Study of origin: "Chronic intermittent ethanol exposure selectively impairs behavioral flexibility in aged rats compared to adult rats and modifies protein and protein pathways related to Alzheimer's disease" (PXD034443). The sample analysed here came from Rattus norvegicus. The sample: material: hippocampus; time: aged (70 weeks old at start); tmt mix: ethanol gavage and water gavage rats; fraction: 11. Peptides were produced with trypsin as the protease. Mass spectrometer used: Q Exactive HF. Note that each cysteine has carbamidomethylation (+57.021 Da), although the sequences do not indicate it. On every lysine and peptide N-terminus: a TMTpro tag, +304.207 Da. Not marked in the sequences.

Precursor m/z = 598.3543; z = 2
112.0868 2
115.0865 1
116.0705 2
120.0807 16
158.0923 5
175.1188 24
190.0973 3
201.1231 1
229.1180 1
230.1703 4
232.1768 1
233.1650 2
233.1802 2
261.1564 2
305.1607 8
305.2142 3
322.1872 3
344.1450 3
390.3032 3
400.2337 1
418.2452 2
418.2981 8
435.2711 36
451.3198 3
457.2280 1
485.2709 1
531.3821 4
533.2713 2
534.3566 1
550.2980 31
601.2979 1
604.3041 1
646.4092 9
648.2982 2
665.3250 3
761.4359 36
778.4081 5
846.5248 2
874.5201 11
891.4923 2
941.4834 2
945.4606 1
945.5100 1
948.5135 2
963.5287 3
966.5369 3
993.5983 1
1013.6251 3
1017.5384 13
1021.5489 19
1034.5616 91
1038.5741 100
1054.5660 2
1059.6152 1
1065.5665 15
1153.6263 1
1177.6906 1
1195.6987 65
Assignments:
175.1188  y_1
322.1872  y_2
435.2711  y_3
550.2980  y_4
665.3250  y_5
778.4081  y_6
418.2981  b_1
531.3821  b_2
646.4092  b_3
761.4359  b_4
874.5201  b_5
158.0923  y_1-NH3
305.1607  y_2-NH3
418.2452  y_3-NH3
533.2713  y_4-NH3
648.2982  y_5-NH3
390.3032  a_1
846.5248  a_5
1195.6987  p
344.1450  internal LDD
457.2280  internal LDDL
112.0868  R-NH3 immonium
120.0807  F immonium
305.2142  cleaved tag
Putative IDs:
1. LLDDLFR (high, 99%)
Modifications: only the fixed ones | Elemental formula: C49[13C]7H91N11[15N]2O15 | Theoretical neutral mass: 1194.6933 Da | Precursor mass error: +0.6 ppm | Intensity explained: 49% | Bond coverage: 6 of 6 | Observed mass: 1194.694 Da | Order taken from the database: none